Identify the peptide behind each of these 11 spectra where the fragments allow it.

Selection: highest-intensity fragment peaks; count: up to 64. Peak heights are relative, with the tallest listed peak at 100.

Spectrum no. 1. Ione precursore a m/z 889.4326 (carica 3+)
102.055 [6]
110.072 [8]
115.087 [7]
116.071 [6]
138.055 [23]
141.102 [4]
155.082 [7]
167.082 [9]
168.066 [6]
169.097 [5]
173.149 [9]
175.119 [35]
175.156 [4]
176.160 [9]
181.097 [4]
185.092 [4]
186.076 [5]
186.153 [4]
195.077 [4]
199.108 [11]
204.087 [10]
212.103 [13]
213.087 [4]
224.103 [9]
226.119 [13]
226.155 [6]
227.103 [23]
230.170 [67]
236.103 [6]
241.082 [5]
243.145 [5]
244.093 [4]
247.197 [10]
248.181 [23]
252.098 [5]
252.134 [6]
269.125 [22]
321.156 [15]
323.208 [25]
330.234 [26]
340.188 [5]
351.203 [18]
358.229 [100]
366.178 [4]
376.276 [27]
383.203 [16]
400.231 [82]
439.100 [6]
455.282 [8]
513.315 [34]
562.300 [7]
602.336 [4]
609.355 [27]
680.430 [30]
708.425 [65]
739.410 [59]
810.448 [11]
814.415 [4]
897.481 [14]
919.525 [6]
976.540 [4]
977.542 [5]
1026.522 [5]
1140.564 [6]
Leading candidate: no reliable match

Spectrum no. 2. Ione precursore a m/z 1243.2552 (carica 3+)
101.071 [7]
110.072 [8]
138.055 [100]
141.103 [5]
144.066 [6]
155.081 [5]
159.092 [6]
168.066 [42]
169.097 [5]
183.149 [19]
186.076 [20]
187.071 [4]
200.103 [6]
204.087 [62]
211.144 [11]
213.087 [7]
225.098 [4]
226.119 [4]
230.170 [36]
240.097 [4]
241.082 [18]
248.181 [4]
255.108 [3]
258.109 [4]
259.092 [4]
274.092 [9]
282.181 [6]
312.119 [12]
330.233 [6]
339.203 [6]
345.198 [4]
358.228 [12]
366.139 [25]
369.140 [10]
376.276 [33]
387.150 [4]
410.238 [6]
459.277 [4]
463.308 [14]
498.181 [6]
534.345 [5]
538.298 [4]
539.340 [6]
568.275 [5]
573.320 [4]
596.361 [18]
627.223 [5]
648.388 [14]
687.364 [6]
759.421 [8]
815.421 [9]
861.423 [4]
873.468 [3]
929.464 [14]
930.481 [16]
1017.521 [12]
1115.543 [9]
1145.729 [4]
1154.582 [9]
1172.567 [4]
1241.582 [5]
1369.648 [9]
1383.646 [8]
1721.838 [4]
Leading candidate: [TMT6plex]-QTNNQNWGS[Phospho]QPIAQQPLQGGDHSGNYGYK[TMT6plex] selected as M+2
Match probability: 0.98
Other candidates: n/a
Theoretical neutral mass: 3724.7425 Da; Taxon: Homo sapiens
Fragment ions:
immonium Q	101.071
immonium H	110.072
immonium W	159.092
intact tag	230.170
int PIA	282.181
a1	330.233
int QPI	339.203
b1	358.228
y1	376.276
int QPIA	410.238
b2	459.277
int PIAQQ	538.298
y2	539.340
int PLQGGD	568.275
b3	573.320
y3	596.361
b4	687.364
y4	759.421
b5	815.421
y14 2+	861.423
y5	873.468
b6	929.464
y6	930.481
y7	1017.521
b7	1115.543
y8	1154.582
b8	1172.567
b9-H3PO4	1241.582
b10-H3PO4	1369.648
y11	1383.646
y14	1721.838

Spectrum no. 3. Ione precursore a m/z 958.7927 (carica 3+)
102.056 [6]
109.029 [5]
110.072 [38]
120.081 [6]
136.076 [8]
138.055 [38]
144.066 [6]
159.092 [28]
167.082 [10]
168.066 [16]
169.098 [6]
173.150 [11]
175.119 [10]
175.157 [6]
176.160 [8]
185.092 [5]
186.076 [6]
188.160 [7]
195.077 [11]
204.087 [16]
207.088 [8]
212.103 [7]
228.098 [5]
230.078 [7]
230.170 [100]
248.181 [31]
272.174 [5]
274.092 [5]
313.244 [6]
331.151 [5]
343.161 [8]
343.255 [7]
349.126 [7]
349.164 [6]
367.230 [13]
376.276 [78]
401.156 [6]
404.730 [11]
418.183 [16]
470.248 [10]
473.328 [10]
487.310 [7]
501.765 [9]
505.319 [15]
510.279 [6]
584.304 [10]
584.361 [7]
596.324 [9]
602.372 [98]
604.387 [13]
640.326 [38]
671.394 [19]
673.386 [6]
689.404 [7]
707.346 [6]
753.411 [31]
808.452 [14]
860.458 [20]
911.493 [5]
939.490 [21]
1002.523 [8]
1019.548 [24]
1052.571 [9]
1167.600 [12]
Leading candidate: unidentified

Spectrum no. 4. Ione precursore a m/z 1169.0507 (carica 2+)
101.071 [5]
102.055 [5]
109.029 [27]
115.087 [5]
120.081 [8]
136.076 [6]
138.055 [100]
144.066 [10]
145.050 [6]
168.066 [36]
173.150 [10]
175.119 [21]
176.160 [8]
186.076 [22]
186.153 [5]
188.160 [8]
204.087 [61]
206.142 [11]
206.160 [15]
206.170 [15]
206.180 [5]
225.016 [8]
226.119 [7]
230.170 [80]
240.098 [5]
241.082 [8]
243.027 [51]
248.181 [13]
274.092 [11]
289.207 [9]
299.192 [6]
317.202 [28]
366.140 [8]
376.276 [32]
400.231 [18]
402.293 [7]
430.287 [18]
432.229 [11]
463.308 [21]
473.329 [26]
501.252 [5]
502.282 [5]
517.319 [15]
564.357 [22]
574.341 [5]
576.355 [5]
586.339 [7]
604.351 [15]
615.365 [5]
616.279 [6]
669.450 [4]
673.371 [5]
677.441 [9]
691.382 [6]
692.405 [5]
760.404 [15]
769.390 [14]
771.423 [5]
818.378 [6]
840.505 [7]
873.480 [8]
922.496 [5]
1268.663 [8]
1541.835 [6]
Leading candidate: [TMT6plex]-SLSSSS[Phospho]IGS[Phospho]NSTYLTSK[TMT6plex]
Match probability: 0.45
Other candidates: [TMT6plex]-SLSSSS[Phospho]IGSNS[Phospho]TYLTSK[TMT6plex] (0.25); [TMT6plex]-SLSSSS[Phospho]IGSNST[Phospho]YLTSK[TMT6plex] (0.15); [TMT6plex]-SLSSS[Phospho]SIGS[Phospho]NSTYLTSK[TMT6plex] (0.05)
Taxon: Homo sapiens
Fragment ions for the first candidate:
immonium Y	136.076
intact tag	230.170
a1	289.207
b1	317.202
y1	376.276
a2	402.293
b2	430.287
y2	463.308
b3	517.319
y3	564.357
a4	576.355
b4-H2O	586.339
b4	604.351
b5-H2O	673.371
y4	677.441
b5	691.382
b6-H3PO4	760.404
y5	840.505
y10-H3PO4	1268.663

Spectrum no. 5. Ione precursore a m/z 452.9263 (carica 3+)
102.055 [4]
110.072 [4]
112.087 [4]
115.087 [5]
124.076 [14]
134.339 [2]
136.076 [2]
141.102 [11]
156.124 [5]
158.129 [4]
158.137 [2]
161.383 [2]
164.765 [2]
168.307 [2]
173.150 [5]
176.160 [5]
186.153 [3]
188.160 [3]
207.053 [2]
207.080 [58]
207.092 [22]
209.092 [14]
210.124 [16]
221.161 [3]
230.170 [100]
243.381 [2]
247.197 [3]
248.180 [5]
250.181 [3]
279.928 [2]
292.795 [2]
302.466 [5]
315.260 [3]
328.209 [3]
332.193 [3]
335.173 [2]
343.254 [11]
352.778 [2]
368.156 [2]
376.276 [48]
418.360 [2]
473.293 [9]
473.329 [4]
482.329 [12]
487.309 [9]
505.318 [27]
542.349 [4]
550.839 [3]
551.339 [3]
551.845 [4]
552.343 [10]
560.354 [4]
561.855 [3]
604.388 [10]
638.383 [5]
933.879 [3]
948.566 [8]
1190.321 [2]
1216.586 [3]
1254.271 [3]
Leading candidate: [TMT6plex]-IRS[Phospho]SVEK[TMT6plex]
Match probability: 0.90
Other candidates: n/a
Theoretical neutral mass: 1355.7580 Da
Fragment ions:
immonium E	102.055
immonium R-NH3	112.087
intact tag	230.170
b2 2+	250.181
a1	315.260
b4-H3PO4 2+	328.209
b1	343.254
y1	376.276
b2-NH3	482.329
y2-H2O	487.309
y2	505.318
y3	604.388

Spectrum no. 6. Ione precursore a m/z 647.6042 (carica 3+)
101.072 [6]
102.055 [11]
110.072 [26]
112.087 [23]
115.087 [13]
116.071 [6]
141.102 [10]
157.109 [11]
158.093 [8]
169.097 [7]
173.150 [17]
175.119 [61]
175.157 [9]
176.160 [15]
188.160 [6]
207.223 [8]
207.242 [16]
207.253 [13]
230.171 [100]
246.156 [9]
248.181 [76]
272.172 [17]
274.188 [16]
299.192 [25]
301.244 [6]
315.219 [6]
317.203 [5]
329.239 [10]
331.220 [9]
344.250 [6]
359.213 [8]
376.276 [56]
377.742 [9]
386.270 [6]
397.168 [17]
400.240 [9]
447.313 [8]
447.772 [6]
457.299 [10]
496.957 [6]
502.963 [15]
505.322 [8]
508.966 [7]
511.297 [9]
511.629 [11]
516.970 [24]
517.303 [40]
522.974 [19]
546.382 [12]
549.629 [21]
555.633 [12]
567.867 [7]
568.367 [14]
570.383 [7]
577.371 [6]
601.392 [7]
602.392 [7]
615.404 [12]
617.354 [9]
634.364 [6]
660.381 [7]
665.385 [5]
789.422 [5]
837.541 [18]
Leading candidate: no peptide assigned

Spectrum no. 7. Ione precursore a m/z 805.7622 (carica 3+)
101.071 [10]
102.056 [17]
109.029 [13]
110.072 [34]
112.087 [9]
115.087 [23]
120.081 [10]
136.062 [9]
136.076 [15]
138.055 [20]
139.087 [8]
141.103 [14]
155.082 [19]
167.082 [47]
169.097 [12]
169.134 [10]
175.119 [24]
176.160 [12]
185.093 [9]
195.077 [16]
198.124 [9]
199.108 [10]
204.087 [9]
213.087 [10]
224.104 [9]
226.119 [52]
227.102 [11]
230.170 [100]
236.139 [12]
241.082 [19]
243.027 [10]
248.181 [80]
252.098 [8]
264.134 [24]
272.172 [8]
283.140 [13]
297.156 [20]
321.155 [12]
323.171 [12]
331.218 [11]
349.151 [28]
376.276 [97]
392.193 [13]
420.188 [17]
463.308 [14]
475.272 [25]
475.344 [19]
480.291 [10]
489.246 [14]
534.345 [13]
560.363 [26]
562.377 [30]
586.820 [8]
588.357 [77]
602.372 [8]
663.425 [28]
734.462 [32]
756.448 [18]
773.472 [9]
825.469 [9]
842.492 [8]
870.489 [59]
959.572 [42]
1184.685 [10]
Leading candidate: [TMT6plex]-TSGLPANPS[Phospho]PGPAPQATSVK[TMT6plex]
Match probability: 0.99
Other candidates: n/a
Theoretical neutral mass: 2414.2612 Da; Taxon: Homo sapiens
Fragment ions:
immonium Q	101.071
int GPA	226.119
intact tag	230.170
int PAN	283.140
int APQ	297.156
int PGPA	323.171
b1	331.218
y1	376.276
b3	475.272
y2	475.344
y7 2+	480.291
a4	560.363
y3	562.377
b4	588.357
y4	663.425
y5	734.462
b6	756.448
a7	842.492
b7	870.489
y7	959.572
y10	1184.685

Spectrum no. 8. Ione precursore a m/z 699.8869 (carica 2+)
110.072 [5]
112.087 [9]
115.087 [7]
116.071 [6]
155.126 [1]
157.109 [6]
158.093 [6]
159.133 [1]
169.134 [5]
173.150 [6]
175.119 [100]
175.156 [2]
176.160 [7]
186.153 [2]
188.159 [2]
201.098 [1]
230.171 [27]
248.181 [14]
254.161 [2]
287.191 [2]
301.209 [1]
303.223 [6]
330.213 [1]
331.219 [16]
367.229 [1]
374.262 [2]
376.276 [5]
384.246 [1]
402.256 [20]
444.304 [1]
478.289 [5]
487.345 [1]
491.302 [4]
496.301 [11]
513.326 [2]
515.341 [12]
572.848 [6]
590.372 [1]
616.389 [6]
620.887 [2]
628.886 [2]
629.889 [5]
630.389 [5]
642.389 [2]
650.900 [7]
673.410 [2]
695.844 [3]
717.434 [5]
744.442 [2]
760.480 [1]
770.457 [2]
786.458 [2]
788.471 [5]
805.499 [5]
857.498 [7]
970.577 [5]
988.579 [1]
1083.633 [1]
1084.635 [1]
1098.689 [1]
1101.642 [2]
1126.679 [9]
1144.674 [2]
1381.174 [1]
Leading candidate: no confident match

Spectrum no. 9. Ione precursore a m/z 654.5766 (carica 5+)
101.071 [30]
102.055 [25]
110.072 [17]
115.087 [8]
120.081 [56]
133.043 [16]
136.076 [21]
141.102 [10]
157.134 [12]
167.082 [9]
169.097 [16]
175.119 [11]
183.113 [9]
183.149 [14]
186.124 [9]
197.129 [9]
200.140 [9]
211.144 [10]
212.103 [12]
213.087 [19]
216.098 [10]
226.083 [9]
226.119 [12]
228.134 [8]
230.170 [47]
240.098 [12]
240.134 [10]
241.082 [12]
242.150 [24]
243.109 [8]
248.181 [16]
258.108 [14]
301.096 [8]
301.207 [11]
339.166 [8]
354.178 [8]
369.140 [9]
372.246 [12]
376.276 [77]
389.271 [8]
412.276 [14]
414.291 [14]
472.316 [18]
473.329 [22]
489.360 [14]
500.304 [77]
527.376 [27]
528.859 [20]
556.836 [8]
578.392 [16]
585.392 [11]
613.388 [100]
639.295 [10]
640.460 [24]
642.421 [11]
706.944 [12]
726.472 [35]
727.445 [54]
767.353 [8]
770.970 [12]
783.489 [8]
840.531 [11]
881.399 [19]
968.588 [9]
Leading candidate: [TMT6plex]-AAQLIGTC[Carbamidomethyl]SQNVAAIQEQVLGLGALRK[TMT6plex] selected as M+1
Match probability: 0.75
Other candidates: [TMT6plex]-AAQLIGTC[Carbamidomethyl]SQN[Deamidated]VAAIQEQVLGLGALRK[TMT6plex] (0.15)
Taxon: Homo sapiens
Fragment ions for the first candidate:
immonium Q	101.071
immonium E	102.055
immonium C(cam)	133.043
int GLG	228.134
intact tag	230.170
int VAA	242.150
b1	301.207
b2	372.246
y1	376.276
y7 2+	472.316
b3	500.304
y8 2+	528.859
y9 2+	578.392
a4	585.392
b4	613.388
y10 2+	642.421
y11 2+	706.944
b5	726.472
y12 2+	770.970
b6	783.489

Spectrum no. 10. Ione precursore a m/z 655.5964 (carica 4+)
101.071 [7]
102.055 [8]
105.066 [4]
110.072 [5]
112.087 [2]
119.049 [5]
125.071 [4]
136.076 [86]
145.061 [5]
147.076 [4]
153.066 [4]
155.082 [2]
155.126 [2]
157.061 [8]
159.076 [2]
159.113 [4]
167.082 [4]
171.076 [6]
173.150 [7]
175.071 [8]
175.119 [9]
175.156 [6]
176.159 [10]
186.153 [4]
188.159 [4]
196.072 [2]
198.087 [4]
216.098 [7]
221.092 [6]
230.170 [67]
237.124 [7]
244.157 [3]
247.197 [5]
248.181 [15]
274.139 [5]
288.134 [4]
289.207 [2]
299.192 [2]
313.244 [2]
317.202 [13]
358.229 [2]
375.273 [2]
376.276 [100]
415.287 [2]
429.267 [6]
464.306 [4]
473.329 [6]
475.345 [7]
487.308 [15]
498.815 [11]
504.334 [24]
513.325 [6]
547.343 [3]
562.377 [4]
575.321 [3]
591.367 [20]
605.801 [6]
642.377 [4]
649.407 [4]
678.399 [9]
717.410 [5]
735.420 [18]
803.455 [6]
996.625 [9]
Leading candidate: none found

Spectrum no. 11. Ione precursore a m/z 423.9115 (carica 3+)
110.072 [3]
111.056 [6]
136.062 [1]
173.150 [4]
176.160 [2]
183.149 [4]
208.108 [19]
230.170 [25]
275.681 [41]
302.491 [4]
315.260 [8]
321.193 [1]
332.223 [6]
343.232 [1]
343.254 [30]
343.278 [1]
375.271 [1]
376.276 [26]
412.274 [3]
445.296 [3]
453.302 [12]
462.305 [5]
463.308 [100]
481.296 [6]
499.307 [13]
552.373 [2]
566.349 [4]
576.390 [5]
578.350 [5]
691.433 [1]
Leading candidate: [TMT6plex]-LS[Phospho]SPISK[TMT6plex]
Match probability: 0.90
Other candidates: n/a
Theoretical neutral mass: 1268.7147 Da
Fragment ions:
intact tag	230.170
a1	315.260
b1	343.254
y1	376.276
b2-H3PO4	412.274
y2-H2O	445.296
y2	463.308
b3-H3PO4	499.307
y3	576.390

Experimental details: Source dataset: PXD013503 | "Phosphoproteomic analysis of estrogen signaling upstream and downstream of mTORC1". The specimen is from Homo sapiens. The spectra were recorded on Q Exactive.